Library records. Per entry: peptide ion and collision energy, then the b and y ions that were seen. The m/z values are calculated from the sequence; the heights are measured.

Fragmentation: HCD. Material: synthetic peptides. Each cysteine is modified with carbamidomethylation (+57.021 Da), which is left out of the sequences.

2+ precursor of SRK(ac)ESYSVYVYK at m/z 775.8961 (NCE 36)
147.113 ... 45 <y(1)>
244.140 ... 4 <b(2)>
310.176 ... 74 <y(2)>
409.245 ... 11 <y(3)>
414.246 ... 2 <b(3)>
440.712 ... 10 <b(7)++>
490.246 ... 5 <b(8)++>
543.289 ... 9 <b(4)>
571.777 ... 1 <b(9)++>
572.308 ... 8 <y(4)>
630.321 ... 5 <b(5)>
793.384 ... 8 <b(6)>
880.416 ... 39 <b(7)>
921.472 ... 2 <y(7)>
979.484 ... 100 <b(8)>
1142.548 ... 91 <b(9)>
1241.616 ... 31 <b(10)>
1404.679 ... 7 <b(11)>

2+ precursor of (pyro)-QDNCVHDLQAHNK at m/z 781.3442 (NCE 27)
147.113 ... 6 <y(1)>
261.156 ... 72 <y(2)>
341.109 ... 14 <b(3)>
398.215 ... 49 <y(3)>
469.252 ... 39 <y(4)>
481.744 ... 30 <y(8)++>
501.140 ... 39 <b(4)>
531.278 ... 7 <y(9)++>
597.310 ... 22 <y(5)>
611.293 ... 12 <y(10)++>
651.270 ... 26 <b(11)++>
668.315 ... 48 <y(11)++>
708.292 ... 82 <b(12)++>
710.394 ... 34 <y(6)>
737.267 ... 42 <b(6)>
825.421 ... 64 <y(7)>
852.294 ... 48 <b(7)>
962.480 ... 100 <y(8)>
965.378 ... 32 <b(8)>
1061.549 ... 13 <y(9)>
1093.437 ... 43 <b(9)>
1164.474 ... 50 <b(10)>
1301.533 ... 29 <b(11)>

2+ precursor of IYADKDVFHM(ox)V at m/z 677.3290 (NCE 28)
265.122 ... 52 <y(2)>
277.155 ... 72 <b(2)>
348.192 ... 13 <b(3)>
402.181 ... 43 <y(3)>
446.223 ... 15 <y(7)++>
463.219 ... 9 <b(4)>
539.255 ... 53 <y(9)++>
545.272 ... 44 <b(9)++>
549.249 ... 31 <y(4)>
618.790 ... 40 <b(10)++>
620.787 ... 85 <y(10)++>
648.317 ... 16 <y(5)>
706.341 ... 15 <b(6)>
763.344 ... 18 <y(6)>
805.409 ... 13 <b(7)>
891.439 ... 21 <y(7)>
952.477 ... 25 <b(8)>
1006.466 ... 39 <y(8)>
1077.503 ... 100 <y(9)>
1089.536 ... 35 <b(9)>
1240.567 ... 18 <y(10)>

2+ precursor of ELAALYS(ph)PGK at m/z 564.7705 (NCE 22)
147.113 ... 33 <y(1)>
243.134 ... 43 <b(2)>
301.187 ... 17 <y(3)>
314.171 ... 17 <b(3)>
372.670 ... 10 <y(6)++>
385.208 ... 17 <b(4)>
408.189 ... 7 <y(7)++>
443.707 ... 19 <y(8)++>
468.185 ... 32 <y(4)>
498.292 ... 12 <b(5)>
631.249 ... 100 <y(5)>
744.333 ... 95 <y(6)>
815.370 ... 64 <y(7)>
886.407 ... 93 <y(8)>

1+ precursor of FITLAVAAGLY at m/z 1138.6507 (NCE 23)
475.292 ... 2 <b(4)>
494.261 ... 3 <y(5)>
546.329 ... 18 <b(5)>
593.329 ... 10 <y(6)>
645.397 ... 35 <b(6)>
664.366 ... 5 <y(7)>
716.434 ... 43 <b(7)>
777.451 ... 2 <y(8)>
787.471 ... 57 <b(8)>
844.493 ... 100 <b(9)>
878.498 ... 2 <y(9)>
957.577 ... 78 <b(10)>

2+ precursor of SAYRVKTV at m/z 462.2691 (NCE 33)
118.086 ... 15 <y(1)>
159.076 ... 26 <b(2)>
219.134 ... 36 <y(2)>
347.229 ... 6 <y(3)>
353.206 ... 4 <b(6)++>
383.235 ... 4 <y(6)++>
403.730 ... 46 <b(7)++>
418.753 ... 5 <y(7)++>
478.241 ... 22 <b(4)>
577.309 ... 15 <b(5)>
602.398 ... 11 <y(5)>
705.404 ... 100 <b(6)>
765.462 ... 48 <y(6)>
806.452 ... 6 <b(7)>
836.499 ... 10 <y(7)>

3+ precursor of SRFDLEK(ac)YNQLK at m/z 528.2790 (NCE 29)
147.113 ... 18 <y(1)>
244.140 ... 5 <b(2)>
253.622 ... 2 <b(4)++>
260.197 ... 14 <y(2)>
310.164 ... 1 <b(5)++>
333.184 ... 6 <y(5)++>
374.685 ... 1 <b(6)++>
388.255 ... 9 <y(3)>
391.209 ... 3 <b(3)>
418.237 ... 20 <y(6)++>
459.738 ... 9 <b(7)++>
482.759 ... 1 <y(7)++>
502.298 ... 50 <y(4)>
506.236 ... 78 <b(4)>
541.269 ... 1 <b(8)++>
598.291 ... 2 <b(9)++>
619.320 ... 57 <b(5)>
662.320 ... 5 <b(10)++>
665.362 ... 100 <y(5)>
748.362 ... 41 <b(6)>
835.467 ... 37 <y(6)>
918.468 ... 18 <b(7)>
964.510 ... 5 <y(7)>
1081.531 ... 2 <b(8)>

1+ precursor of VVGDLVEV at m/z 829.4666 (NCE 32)
199.144 ... 37 <b(2)>
247.129 ... 5 <y(2)>
256.166 ... 5 <b(3)>
346.197 ... 5 <y(3)>
371.193 ... 65 <b(4)>
484.277 ... 100 <b(5)>
583.345 ... 18 <b(6)>
712.388 ... 7 <b(7)>

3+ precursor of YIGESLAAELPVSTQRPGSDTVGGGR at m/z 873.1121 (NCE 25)
277.155 ... 25 <b(2)>
334.176 ... 7 <b(3)>
463.219 ... 12 <b(4)>
529.771 ... 2 <y(11)++>
546.299 ... 4 <y(6)>
550.251 ... 8 <b(5)>
644.324 ... 2 <y(13)++>
663.335 ... 10 <b(6)>
687.840 ... 6 <y(14)++>
734.372 ... 9 <b(7)>
737.374 ... 1 <y(15)++>
785.900 ... 81 <y(16)++>
805.409 ... 5 <b(8)>
842.442 ... 40 <y(17)++>
902.433 ... 2 <y(10)>
906.978 ... 54 <b(17)++>
934.452 ... 7 <b(9)>
942.482 ... 91 <y(19)++>
978.001 ... 100 <y(20)++>
979.005 ... 43 <b(19)++>
1034.543 ... 27 <y(21)++>
1047.536 ... 6 <b(10)>
1078.059 ... 46 <y(22)++>
1142.580 ... 7 <y(23)++>
1171.091 ... 76 <y(24)++>
1227.633 ... 1 <y(25)++>

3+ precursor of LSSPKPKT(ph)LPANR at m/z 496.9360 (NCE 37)
175.119 ... 38 <y(1)>
201.123 ... 19 <b(2)>
229.130 ... 30 <y(4)++>
289.162 ... 4 <y(2)>
360.199 ... 17 <y(3)>
440.226 ... 12 <y(7)++>
457.252 ... 100 <y(4)>
488.752 ... 14 <y(8)++>
570.336 ... 45 <y(5)>
644.842 ... 5 <y(11)++>
688.358 ... 5 <y(12)++>
738.451 ... 6 <b(7)>
976.498 ... 10 <y(8)>

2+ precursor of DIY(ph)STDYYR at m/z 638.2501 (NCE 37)
175.119 ... 46 <y(1)>
229.118 ... 26 <b(2)>
338.182 ... 19 <y(2)>
472.148 ... 11 <b(3)>
501.246 ... 82 <y(3)>
559.180 ... 2 <b(4)>
616.273 ... 28 <y(4)>
717.320 ... 29 <y(5)>
804.352 ... 83 <y(6)>
1047.382 ... 100 <y(7)>